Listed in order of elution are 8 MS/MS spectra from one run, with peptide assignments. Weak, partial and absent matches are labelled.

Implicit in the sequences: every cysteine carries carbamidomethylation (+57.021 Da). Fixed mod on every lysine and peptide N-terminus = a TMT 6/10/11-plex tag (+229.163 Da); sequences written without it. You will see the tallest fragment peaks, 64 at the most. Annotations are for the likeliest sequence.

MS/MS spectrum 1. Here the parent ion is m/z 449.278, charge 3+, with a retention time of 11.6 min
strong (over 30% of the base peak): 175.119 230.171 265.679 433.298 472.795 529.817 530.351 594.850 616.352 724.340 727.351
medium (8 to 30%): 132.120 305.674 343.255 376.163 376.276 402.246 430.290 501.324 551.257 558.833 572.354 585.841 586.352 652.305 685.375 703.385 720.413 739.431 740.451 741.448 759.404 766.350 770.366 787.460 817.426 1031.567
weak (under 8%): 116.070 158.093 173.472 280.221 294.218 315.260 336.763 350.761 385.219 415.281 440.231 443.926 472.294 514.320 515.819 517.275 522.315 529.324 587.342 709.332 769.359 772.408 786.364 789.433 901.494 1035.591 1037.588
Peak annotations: 175.119: y1 +R | 402.246: y3 +NI | 517.275: y4 +D | 759.404: y6 +LE | 294.218: b1 2+ +K | 350.761: b2 2+ +L | 415.281: b3 2+ +E | 472.795: b4 2+ +D | 529.817: b5 2+ +N | 158.093: y1-NH3 | 385.219: y3-NH3 | 230.171: cleaved tag
Assignment: KLEDNIR
Posterior probability: 0.95
Competing matches: nothing close

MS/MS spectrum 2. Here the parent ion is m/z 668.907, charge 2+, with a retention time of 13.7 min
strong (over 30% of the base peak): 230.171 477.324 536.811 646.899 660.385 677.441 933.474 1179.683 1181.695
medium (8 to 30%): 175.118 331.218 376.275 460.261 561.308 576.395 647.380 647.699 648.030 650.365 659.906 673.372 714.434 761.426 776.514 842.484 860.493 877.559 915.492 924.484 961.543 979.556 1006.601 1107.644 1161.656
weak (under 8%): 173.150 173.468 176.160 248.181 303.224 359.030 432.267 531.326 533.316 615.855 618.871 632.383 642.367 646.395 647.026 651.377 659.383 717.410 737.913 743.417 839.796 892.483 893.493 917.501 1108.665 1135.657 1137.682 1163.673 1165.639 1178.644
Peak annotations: 376.275: y1 +K | 477.324: y2 +T | 576.395: y3 +V | 677.441: y4 +T | 776.514: y5 +V | 877.559: y6 +T | 1006.601: y7 +E | 331.218: b1 +T | 460.261: b2 +E | 561.308: b3 +T | 761.426: b5 +VT | 860.493: b6 +V | 961.543: b7 +T | 642.367: b4-H2O | 743.417: b5-H2O | 842.484: b6-H2O | 303.224: a1 | 432.267: a2 | 533.316: a3 | 659.906: p-H2O 2+ | 230.171: cleaved tag
Assignment: TETVTVTK
Posterior probability: 0.99
Competing matches: nothing close

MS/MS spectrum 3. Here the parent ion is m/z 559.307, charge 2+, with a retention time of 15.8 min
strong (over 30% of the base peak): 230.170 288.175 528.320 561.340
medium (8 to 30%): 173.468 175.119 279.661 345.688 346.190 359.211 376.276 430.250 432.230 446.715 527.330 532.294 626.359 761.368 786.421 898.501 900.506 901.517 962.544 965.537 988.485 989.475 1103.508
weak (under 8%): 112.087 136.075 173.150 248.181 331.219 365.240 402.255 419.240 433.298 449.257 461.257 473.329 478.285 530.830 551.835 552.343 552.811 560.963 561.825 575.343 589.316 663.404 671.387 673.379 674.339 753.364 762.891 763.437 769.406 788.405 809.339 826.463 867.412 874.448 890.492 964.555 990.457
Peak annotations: no ion series assigned
Assignment: no reliable match

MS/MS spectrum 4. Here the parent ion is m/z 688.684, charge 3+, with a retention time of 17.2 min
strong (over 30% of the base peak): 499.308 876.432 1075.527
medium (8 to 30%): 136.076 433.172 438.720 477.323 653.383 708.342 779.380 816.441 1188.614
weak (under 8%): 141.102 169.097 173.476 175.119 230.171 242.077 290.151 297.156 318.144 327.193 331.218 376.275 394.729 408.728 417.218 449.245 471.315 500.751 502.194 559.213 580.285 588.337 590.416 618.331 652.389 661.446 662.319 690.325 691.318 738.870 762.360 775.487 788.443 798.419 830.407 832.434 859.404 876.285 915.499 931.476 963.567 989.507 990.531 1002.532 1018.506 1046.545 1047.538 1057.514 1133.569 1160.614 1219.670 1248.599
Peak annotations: 175.119: y1 +R | 417.218: y3 +NQ | 580.285: y4 +Y | 708.342: y5 +Q | 779.380: y6 +A | 876.432: y7 +P | 438.720: y7 2+ | 1046.545: y9 +GL | 1133.569: y10 +S | 1248.599: y11 +D | 331.218: b1 +T | 499.308: b3 +PA | 653.383: b5 +PG | 816.441: b6 +Y | 931.476: b7 +D | 1018.506: b8 +S | 1075.527: b9 +G | 1188.614: b10 +L | 691.318: y5-NH3 | 762.360: y6-NH3 | 859.404: y7-NH3 | 1057.514: b9-H2O | 471.315: a3 | 1047.538: a9 | 1160.614: a10 | 141.102: internal PA-CO | 169.097: internal PA | 297.156: internal PAQ | 318.144: internal PGY | 433.172: internal PGYD | 136.076: imm(Y) | 230.171: cleaved tag
Assignment: TPAPGYDSGLPAQYNQR
Posterior probability: 0.99
Competing matches: nothing close

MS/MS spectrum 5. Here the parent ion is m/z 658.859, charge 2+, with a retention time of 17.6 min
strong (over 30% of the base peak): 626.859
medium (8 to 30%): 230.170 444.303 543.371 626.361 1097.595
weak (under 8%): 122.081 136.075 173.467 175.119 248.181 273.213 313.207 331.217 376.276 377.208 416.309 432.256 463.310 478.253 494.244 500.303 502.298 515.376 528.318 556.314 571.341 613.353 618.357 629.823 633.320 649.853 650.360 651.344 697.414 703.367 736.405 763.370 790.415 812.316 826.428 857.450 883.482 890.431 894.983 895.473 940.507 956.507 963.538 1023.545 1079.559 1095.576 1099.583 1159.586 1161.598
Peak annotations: 376.276: y1 +K | 463.310: y2 +S | 626.361: y3 +Y | 697.414: y4 +A | 883.482: y5 +W | 940.507: y6 +G | 377.208: b1 +M[+15.9949] | 790.415: b5-CH4SO | 626.859: p-CH4SO 2+ | 649.853: p-H2O 2+ | 136.075: imm(Y) | 230.170: cleaved tag | 650.360: p-H2O 2+ M+1
Assignment: M[+15.9949]GWAYSK
Posterior probability: 0.90
Competing matches: nothing close

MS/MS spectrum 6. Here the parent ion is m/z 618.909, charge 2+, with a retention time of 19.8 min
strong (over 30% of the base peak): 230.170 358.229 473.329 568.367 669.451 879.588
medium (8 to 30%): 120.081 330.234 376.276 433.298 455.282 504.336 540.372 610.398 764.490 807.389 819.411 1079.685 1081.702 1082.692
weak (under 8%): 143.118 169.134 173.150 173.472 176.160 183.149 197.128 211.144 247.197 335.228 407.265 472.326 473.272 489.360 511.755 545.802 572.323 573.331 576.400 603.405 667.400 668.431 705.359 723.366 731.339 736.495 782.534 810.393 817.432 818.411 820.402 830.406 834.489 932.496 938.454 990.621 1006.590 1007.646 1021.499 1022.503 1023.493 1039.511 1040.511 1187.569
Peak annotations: 376.276: y1 +K | 473.329: y2 +P | 669.451: y4 +PV | 335.228: y4 2+ | 782.534: y5 +I | 879.588: y6 +P | 358.229: b1 +Q | 455.282: b2 +P | 568.367: b3 +I | 764.490: b5 +PV | 330.234: a1 | 540.372: a3 | 736.495: a5 | 610.398: p-NH3 2+ | 169.134: internal PV-CO | 183.149: internal PI-CO | 197.128: internal PV | 211.144: internal PI | 407.265: internal PIPV | 230.170: cleaved tag
Assignment: QPIPVPK
Posterior probability: 0.45
Competing matches: nothing close

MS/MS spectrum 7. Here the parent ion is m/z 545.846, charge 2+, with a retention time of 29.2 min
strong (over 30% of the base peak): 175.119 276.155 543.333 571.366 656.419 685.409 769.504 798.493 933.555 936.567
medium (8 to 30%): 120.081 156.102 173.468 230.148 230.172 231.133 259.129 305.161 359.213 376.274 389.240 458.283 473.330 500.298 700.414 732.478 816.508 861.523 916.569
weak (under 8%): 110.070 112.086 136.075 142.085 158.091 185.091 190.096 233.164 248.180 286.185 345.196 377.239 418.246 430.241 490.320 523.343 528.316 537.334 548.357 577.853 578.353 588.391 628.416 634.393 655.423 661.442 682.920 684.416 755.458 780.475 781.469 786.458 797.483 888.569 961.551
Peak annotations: 175.119: y1 +R | 548.357: y4 +ILF | 661.442: y5 +L | 732.478: y6 +A | 359.213: b1 +E | 543.333: b3 +AL | 656.419: b4 +I | 769.504: b5 +L | 916.569: b6 +F | 158.091: y1-NH3 | 305.161: y2-NH3 | 418.246: y3-NH3 | 537.334: p-NH3 2+ | 112.086: imm(R-NH3) | 120.081: imm(F) | 230.172: cleaved tag
Assignment: EALILFR
Posterior probability: 0.90
Competing matches: nothing close

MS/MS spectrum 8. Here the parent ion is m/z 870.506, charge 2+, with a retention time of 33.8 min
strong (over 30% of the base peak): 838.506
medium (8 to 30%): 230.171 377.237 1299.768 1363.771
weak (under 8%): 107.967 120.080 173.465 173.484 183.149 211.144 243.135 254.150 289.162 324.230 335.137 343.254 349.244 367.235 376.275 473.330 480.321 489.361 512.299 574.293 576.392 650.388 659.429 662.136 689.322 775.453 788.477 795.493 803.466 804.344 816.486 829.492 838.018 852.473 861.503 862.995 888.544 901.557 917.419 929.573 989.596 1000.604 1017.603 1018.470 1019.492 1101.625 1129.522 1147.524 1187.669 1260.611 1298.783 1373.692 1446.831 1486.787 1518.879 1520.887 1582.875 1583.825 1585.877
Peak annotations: 376.275: y1 +K | 489.361: y2 +L | 576.392: y3 +S | 852.473: y5 +EM[+15.9949] | 1363.771: y10 | 377.237: b1 +F | 775.453: b5 | 888.544: b6 +L | 659.429: y4-CH4SO | 788.477: y5-CH4SO | 901.557: y6-CH4SO | 1299.768: y10-CH4SO | 349.244: a1 | 838.506: p-CH4SO 2+ | 861.503: p-H2O 2+ | 120.080: imm(F) | 230.171: cleaved tag
Assignment: FPSTLLEM[+15.9949]SLK
Posterior probability: 0.80
Competing matches: nothing close

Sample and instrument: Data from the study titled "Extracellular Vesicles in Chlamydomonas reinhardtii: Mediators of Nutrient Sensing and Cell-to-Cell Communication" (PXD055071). The sample originates from Chlamydomonas reinhardtii. Cleaved with trypsin. Setup: Orbitrap Fusion, HCD.